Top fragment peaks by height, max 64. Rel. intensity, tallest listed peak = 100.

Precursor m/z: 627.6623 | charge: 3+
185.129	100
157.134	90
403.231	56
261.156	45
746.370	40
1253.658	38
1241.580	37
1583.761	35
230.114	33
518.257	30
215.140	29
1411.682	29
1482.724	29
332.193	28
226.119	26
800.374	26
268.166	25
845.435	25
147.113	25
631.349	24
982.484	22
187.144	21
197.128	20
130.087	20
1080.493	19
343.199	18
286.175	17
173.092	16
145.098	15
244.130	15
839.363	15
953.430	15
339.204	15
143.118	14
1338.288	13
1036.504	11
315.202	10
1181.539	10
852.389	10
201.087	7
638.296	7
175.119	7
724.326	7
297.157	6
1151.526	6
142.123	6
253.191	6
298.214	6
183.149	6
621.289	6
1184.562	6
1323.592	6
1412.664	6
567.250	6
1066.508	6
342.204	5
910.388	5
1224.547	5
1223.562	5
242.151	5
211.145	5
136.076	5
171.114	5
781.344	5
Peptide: IAITAGIGSDHVDLN(+0.98)AANK
Chance of being right: 0.99
Modifications: deamidation on N15
Formula: C80H133N23O29
Theoretical neutral mass: 1879.9640 Da
Mass error: +0.6 ppm
Intensity explained: 76%
Bond coverage: 15 of 18
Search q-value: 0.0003
Fragment matches: 147.11 y1+, 261.16 y2+, 332.19 y3+, 403.23 y4+, 518.26 y5+, 631.35 y6+, 746.37 y7+, 845.44 y8+, 982.48 y9+, 1184.56 y11+, 1241.58 y12+, 621.29 y12++, 1411.68 y14+, 1482.72 y15+, 1583.76 y16+, 185.13 b2+, 298.21 b3+, 130.09 y1-NH3+, 244.13 y2-NH3+, 1080.49 y10-NH3+, 1223.56 y12-H2O+, 1224.55 y12-NH3+, 157.13 a2+, 143.12 int. GI-CO, 145.10 int. TA-CO, 171.11 int. GI, 173.09 int. TA, 187.14 int. IT-CO, 197.13 int. IT-H2O, 215.14 int. IT, 230.11 int. TAG, 242.15 int. AGI, 268.17 int. AIT-H2O, 286.18 int. AIT, 343.20 int. ITAG

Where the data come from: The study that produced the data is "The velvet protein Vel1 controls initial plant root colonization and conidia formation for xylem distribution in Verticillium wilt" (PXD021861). Sample species: Verticillium dahliae JR2. Experimental condition: strain: JR2; material: mycelium; medium: potato dextrose medium; time: 72 h growth; extract: GFP-Trap affinity pull-down. Peptides were generated by digestion with trypsin. Instrument = Q Exactive HF. Fragment m/z values are singly charged equivalents where a charge could be assigned, and as recorded otherwise.